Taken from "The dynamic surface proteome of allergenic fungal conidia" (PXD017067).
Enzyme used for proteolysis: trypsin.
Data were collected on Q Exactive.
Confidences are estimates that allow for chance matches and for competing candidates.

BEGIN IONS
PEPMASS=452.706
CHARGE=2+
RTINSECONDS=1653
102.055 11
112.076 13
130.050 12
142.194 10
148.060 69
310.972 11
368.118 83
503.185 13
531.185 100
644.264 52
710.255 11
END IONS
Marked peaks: 148.06 y1+, 368.12 b3+, 531.19 b4+, 644.26 b5+, 130.05 y1-H2O+, 503.19 a4+, 102.06 immonium E
Top candidate: DDHYLLE - secure, 98%
Mods: none; Chemical formula: C40H57N9O15; Calculated mass: 903.3974 Da; Share of listed intensity explained: 88%; Bond coverage: 4 of 6; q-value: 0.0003; Protein match: Ribonuclease mitogillin (mitF, P67875); Measured neutral mass: 903.397 Da; Termini: one end was not made by the enzyme; Residues whose order the peaks leave open: D1-H3